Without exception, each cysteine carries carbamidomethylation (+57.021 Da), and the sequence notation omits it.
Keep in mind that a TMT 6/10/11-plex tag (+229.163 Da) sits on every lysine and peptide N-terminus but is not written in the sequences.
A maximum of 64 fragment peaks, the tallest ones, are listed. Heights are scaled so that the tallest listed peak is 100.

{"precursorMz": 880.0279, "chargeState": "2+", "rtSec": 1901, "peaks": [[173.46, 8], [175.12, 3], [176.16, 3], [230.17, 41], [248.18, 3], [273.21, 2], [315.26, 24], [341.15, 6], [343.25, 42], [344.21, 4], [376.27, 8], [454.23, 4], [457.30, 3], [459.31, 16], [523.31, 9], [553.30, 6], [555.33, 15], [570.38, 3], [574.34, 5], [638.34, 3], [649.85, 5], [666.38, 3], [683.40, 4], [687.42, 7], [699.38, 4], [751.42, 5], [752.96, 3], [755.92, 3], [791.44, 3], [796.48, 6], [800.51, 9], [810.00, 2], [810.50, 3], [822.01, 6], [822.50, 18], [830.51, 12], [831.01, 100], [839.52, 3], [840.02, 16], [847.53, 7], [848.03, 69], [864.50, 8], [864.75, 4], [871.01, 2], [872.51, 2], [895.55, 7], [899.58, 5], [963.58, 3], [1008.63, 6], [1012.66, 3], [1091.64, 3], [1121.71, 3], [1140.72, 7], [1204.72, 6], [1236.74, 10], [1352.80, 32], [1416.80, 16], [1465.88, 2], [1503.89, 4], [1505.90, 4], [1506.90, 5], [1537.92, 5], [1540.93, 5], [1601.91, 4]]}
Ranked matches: {"IPDQLVILDM[Oxidation]K": "99%"}
Modified residues: oxidation on M10
Monoisotopic mass: 1758.0367 Da
Backbone bonds with an ion: 9 of 10
Protein: Transmembrane emp24 domain-containing protein 10 (TMED10, P49755)
Position in protein: 117-127
Organism: Homo sapiens
Neutral mass: 1758.041 Da
Stretches of unproven order: P2-D3
Interpreted peaks: 230.17 -> intact tag, 315.26 -> a1, 341.15 -> int PDQ, 343.25 -> b1, 376.27 -> y1, 454.23 -> int PDQL, 459.31 -> y2-CH4SO, 523.31 -> y2, 553.30 -> int PDQLV, 555.33 -> b3, 574.34 -> y3-CH4SO, 638.34 -> y3, 666.38 -> int PDQLVI, 683.40 -> b4, 687.42 -> y4-CH4SO, 751.42 -> y4, 796.48 -> b5, 800.51 -> y5-CH4SO, 848.03 -> p-CH4SO²⁺, 864.50 -> y5, 871.01 -> p-H2O²⁺, 895.55 -> b6, 899.58 -> y6-CH4SO, 963.58 -> y6, 1008.63 -> b7, 1012.66 -> y7-CH4SO, 1121.71 -> b8, 1140.72 -> y8-CH4SO, 1204.72 -> y8, 1236.74 -> b9, 1352.80 -> y10-CH4SO, 1416.80 -> y10

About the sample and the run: The biological source of the sample is Homo sapiens. Conditions of this sample: material: sperm from semen; clinical group: normal. Digestion enzyme: trypsin. For these measurements the instrument was Orbitrap Fusion and fragmentation was done by HCD.